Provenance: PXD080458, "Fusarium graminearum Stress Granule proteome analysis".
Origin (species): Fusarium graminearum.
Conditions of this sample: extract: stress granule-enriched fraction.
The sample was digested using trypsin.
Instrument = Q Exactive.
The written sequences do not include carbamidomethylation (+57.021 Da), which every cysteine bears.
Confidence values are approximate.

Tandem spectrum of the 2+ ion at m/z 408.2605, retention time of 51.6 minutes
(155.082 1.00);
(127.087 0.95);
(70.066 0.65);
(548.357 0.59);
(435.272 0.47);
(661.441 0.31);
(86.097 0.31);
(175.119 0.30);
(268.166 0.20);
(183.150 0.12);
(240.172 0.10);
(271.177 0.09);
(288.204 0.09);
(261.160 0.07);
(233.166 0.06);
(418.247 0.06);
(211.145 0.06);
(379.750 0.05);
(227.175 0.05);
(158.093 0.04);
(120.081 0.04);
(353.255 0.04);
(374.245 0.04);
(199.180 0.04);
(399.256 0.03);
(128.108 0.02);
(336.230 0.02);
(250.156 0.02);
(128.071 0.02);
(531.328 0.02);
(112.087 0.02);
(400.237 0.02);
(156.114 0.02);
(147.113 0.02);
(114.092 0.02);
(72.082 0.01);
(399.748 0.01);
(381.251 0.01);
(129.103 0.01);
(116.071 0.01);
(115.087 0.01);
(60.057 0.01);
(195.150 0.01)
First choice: GPLLFLR
P(correct): 0.99
Not ruled out: nothing close
Mods: none
Molecular formula: C40H66N10O8
Error: -0.1 ppm
Backbone bonds with an ion: 6 of 6
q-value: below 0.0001
Precursor neutral mass: 814.506 Da
Residues whose order the peaks leave open: none
Fragment ions: imm P (70.066), imm L/I (86.097), imm R-NH3 (112.087), imm F (120.081), a2 (127.087), b2 (155.082), y1-NH3 (158.093), y1 (175.119), internal PL-CO (183.150), internal LL-CO (199.180), internal PL (211.145), internal LL (227.175), internal LF-CO (233.166), a3 (240.172), b3-H2O (250.156), internal LF (261.160), b3 (268.166), y2-NH3 (271.177), y2 (288.204), a4 (353.255), internal LLF (374.245), y6++ (379.750), b4 (381.251), parent-H2O++ (399.256), parent-NH3++ (399.748), y3-NH3 (418.247), y3 (435.272), y4-NH3 (531.328), y4 (548.357), y5 (661.441)